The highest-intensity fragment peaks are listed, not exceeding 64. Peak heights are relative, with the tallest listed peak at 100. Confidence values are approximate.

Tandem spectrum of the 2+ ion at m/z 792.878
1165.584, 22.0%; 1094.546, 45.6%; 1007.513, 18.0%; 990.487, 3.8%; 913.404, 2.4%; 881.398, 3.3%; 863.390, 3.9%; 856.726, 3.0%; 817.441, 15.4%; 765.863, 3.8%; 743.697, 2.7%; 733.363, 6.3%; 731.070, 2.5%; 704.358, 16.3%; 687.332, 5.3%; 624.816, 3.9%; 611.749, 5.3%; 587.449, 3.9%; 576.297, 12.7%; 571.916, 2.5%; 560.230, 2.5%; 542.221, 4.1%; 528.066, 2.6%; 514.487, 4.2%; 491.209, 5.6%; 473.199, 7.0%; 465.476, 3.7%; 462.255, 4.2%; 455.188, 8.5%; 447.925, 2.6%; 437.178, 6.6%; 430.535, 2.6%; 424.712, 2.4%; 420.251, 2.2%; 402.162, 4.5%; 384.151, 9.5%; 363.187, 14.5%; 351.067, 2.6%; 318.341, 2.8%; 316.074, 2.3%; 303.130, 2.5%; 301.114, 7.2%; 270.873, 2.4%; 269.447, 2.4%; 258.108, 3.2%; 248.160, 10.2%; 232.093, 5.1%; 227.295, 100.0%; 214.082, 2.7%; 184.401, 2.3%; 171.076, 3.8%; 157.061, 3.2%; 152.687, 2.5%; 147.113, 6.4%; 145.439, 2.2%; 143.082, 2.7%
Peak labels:
- 147.113: y1+ +K
- 248.160: y2+ +T
- 363.187: y3+ +D
- 462.255: y4+ +V
- 576.297: y5+ +N
- 704.358: y6+ +Q
- 817.441: y7+ +I
- 1007.513: y8+ +W(kyn)
- 1094.546: y9+ +S
- 1165.584: y10+ +A
- 232.093: b3+ +SGS
- 491.209: b6+ +STA
- 881.398: b9+ +SW(kyn)I
- 687.332: y6-NH3+
- 990.487: y8-NH3+
- 624.816: y11-H2O++
- 214.082: b3-H2O+
- 301.114: b4-H2O+
- 402.162: b5-H2O+
- 473.199: b6-H2O+
- 560.230: b7-H2O+
- 863.390: b9-H2O+
Assignment: SGSSTASW(kyn)IQNVDTK - 90%
Calculated monoisotopic mass: 1583.7427 Da; Cleavages seen: 11 of 14; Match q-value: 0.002; Source protein: Apolipoprotein B-100 (APOB, P04114); Residues: 2241-2255; Organism: Homo sapiens; Measured neutral mass: 1583.741 Da; Order taken from the database: S1-S3, S4-T5

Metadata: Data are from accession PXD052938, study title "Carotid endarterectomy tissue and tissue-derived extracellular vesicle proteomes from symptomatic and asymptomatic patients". The biological material was derived from Homo sapiens. Digestion protease: trypsin. Measured on Orbitrap Exploris 480 (HCD).